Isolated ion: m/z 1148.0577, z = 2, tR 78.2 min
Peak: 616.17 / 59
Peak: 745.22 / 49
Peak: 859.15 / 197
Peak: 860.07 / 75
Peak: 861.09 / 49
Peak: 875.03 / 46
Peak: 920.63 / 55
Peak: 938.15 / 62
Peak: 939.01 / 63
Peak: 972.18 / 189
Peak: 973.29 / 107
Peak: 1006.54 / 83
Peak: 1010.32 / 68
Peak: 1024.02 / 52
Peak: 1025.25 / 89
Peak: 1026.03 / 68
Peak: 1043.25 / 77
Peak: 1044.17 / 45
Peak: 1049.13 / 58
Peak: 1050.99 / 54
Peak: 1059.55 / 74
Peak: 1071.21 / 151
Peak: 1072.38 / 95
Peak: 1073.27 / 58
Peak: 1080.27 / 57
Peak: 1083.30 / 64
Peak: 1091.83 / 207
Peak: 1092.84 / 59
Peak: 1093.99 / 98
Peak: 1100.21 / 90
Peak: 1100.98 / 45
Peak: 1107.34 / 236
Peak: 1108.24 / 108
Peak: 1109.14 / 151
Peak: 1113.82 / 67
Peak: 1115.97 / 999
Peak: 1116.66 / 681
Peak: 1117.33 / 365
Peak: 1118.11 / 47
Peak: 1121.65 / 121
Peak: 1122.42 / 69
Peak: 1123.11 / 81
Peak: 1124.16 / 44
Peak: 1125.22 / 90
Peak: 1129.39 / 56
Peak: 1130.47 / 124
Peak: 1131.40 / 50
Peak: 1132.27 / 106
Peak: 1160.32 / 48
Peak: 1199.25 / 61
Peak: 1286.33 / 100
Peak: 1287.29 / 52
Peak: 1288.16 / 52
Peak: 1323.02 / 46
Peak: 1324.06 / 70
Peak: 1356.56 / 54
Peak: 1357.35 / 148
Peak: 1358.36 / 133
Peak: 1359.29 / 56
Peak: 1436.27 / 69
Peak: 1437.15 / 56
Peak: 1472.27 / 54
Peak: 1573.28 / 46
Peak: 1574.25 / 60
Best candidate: LPM[Oxidation]FGC[Carbamidomethyl]TDASQVLNELQEVK
How sure: firm
Theoretical neutral mass: 2294.0923 Da
Precursor mass error: +3.7 ppm
Backbone bonds with an ion: 8 of 19
Measured neutral mass: 2294.101 Da
Matched peaks: 859.15 -> y(7), 972.18 -> y(8), 1071.21 -> y(9), 1357.35 -> y(12), 1358.36 -> y(12) isotope, 973.29 -> y(8) isotope, 1286.33 -> y(11), 1072.38 -> y(9) isotope, 860.07 -> y(7) isotope, 1436.27 -> b(13), 938.15 -> b(8), 1199.25 -> y(10), 616.17 -> y(5), 1437.15 -> b(13) isotope, 1287.29 -> y(11) isotope, 745.22 -> y(6)

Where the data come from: Digestion protease: trypsin. Spectra were acquired by CID fragmentation. Expect fragment mass errors of up to 0.5 m/z.